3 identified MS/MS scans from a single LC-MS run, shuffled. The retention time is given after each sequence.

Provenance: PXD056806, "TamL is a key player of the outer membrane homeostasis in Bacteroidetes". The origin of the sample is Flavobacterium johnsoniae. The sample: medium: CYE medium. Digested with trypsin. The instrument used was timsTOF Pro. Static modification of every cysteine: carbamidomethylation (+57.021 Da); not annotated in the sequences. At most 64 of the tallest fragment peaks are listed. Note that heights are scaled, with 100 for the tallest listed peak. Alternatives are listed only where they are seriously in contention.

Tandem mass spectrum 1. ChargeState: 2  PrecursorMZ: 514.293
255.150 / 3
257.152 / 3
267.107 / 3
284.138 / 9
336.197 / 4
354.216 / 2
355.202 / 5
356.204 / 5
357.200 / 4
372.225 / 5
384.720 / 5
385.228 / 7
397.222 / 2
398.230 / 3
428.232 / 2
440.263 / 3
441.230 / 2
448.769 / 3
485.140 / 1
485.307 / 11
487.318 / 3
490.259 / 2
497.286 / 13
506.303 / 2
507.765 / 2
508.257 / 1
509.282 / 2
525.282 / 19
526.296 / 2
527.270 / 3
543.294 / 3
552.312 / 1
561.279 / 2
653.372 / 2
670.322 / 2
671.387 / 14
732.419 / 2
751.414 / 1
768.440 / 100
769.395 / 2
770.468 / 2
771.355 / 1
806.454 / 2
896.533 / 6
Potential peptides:
- MKPWIQPK [0.99]
Fragment ions:
255.150 / 3 "n/a"
257.152 / 3 "n/a"
267.107 / 3 "n/a"
284.138 / 9 "internal PW"
336.197 / 4 "y5²⁺"
354.216 / 2 "n/a"
355.202 / 5 "y3-NH3"
356.204 / 5 "n/a"
357.200 / 4 "b3"
372.225 / 5 "y3"
384.720 / 5 "y6²⁺"
385.228 / 7 "n/a"
397.222 / 2 "internal PWI"
398.230 / 3 "n/a"
428.232 / 2 "internal WIQ"
440.263 / 3 "y7-NH3²⁺"
441.230 / 2 "n/a"
448.769 / 3 "y7²⁺"
485.140 / 1 "n/a"
485.307 / 11 "y4"
487.318 / 3 "n/a"
490.259 / 2 "n/a"
497.286 / 13 "n/a"
506.303 / 2 "n/a"
507.765 / 2 "n/a"
508.257 / 1 "n/a"
509.282 / 2 "n/a"
525.282 / 19 "internal PWIQ"
526.296 / 2 "n/a"
527.270 / 3 "n/a"
543.294 / 3 "n/a"
552.312 / 1 "n/a"
561.279 / 2 "n/a"
653.372 / 2 "n/a"
670.322 / 2 "n/a"
671.387 / 14 "y5"
732.419 / 2 "n/a"
751.414 / 1 "y6-NH3"
768.440 / 100 "y6"
769.395 / 2 "n/a"
770.468 / 2 "n/a"
771.355 / 1 "n/a"
806.454 / 2 "n/a"
896.533 / 6 "y7"
Eluted at 30.2 min

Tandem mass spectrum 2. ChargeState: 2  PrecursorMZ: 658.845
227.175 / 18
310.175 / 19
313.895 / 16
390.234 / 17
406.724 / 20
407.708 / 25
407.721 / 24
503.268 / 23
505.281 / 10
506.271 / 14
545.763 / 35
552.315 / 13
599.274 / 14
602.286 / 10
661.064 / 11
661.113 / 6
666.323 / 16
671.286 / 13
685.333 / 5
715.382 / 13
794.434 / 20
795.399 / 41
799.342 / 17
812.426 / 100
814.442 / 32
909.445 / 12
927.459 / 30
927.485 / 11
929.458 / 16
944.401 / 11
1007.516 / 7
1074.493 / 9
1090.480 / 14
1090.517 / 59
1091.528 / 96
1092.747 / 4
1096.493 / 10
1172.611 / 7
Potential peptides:
- LIYDPYKNYK [0.99]
Fragment ions:
227.175 / 18 "b2"
310.175 / 19 "y2"
313.895 / 16 "n/a"
390.234 / 17 "b3"
406.724 / 20 "y6²⁺"
407.708 / 25 "n/a"
407.721 / 24 "n/a"
503.268 / 23 "n/a"
505.281 / 10 "n/a"
506.271 / 14 "n/a"
545.763 / 35 "y8²⁺"
552.315 / 13 "y4"
599.274 / 14 "n/a"
602.286 / 10 "n/a"
661.064 / 11 "n/a"
661.113 / 6 "n/a"
666.323 / 16 "internal PYKNY"
671.286 / 13 "n/a"
685.333 / 5 "n/a"
715.382 / 13 "y5"
794.434 / 20 "n/a"
795.399 / 41 "y6-NH3"
799.342 / 17 "n/a"
812.426 / 100 "y6"
814.442 / 32 "n/a"
909.445 / 12 "y7-H2O"
927.459 / 30 "y7"
927.485 / 11 "n/a"
929.458 / 16 "n/a"
944.401 / 11 "n/a"
1007.516 / 7 "b8"
1074.493 / 9 "n/a"
1090.480 / 14 "n/a"
1090.517 / 59 "y8"
1091.528 / 96 "n/a"
1092.747 / 4 "n/a"
1096.493 / 10 "n/a"
1172.611 / 7 "n/a"
Eluted at 38.2 min

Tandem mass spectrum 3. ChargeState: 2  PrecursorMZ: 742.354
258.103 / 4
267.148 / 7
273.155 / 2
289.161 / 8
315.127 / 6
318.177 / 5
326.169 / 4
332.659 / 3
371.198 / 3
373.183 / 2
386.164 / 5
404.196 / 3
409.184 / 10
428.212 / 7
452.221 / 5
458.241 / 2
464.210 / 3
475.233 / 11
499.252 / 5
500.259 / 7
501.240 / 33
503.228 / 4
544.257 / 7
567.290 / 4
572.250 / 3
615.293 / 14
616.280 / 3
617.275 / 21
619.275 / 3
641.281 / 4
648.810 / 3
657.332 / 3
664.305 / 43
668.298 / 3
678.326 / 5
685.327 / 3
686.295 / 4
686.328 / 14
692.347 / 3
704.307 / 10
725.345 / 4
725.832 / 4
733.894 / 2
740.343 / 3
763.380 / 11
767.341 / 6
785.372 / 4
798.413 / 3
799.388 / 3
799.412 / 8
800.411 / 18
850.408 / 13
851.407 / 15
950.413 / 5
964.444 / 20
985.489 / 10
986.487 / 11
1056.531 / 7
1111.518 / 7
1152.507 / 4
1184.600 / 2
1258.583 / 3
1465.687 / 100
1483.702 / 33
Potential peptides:
- QPFFNSVYPN[+0.9840]NR [0.90]
- QPFFNSVYPNN[+0.9840]R [0.05]
The peaks do not settle the modification site.
Fragment ions for the first candidate:
258.103 / 4 "n/a"
267.148 / 7 "n/a"
273.155 / 2 "n/a"
289.161 / 8 "y2"
315.127 / 6 "n/a"
318.177 / 5 "n/a"
326.169 / 4 "n/a"
332.659 / 3 "n/a"
371.198 / 3 "n/a"
373.183 / 2 "b3"
386.164 / 5 "n/a"
404.196 / 3 "y3"
409.184 / 10 "internal FFN"
428.212 / 7 "n/a"
452.221 / 5 "n/a"
458.241 / 2 "n/a"
464.210 / 3 "n/a"
475.233 / 11 "n/a"
499.252 / 5 "n/a"
500.259 / 7 "n/a"
501.240 / 33 "y4"
503.228 / 4 "b4-NH3"
544.257 / 7 "n/a"
567.290 / 4 "n/a"
572.250 / 3 "n/a"
615.293 / 14 "n/a"
616.280 / 3 "b5-H2O"
617.275 / 21 "b5-NH3"
619.275 / 3 "n/a"
641.281 / 4 "n/a"
648.810 / 3 "n/a"
657.332 / 3 "n/a"
664.305 / 43 "y5"
668.298 / 3 "n/a"
678.326 / 5 "y11²⁺"
685.327 / 3 "n/a"
686.295 / 4 "n/a"
686.328 / 14 "n/a"
692.347 / 3 "n/a"
704.307 / 10 "b6-NH3"
725.345 / 4 "n/a"
725.832 / 4 "n/a"
733.894 / 2 "n/a"
740.343 / 3 "n/a"
763.380 / 11 "y6"
767.341 / 6 "n/a"
785.372 / 4 "n/a"
798.413 / 3 "n/a"
799.388 / 3 "n/a"
799.412 / 8 "n/a"
800.411 / 18 "n/a"
850.408 / 13 "y7"
851.407 / 15 "n/a"
950.413 / 5 "n/a"
964.444 / 20 "y8"
985.489 / 10 "n/a"
986.487 / 11 "n/a"
1056.531 / 7 "n/a"
1111.518 / 7 "y9"
1152.507 / 4 "n/a"
1184.600 / 2 "n/a"
1258.583 / 3 "y10"
1465.687 / 100 "n/a"
1483.702 / 33 "precursor"
Eluted at 58.3 min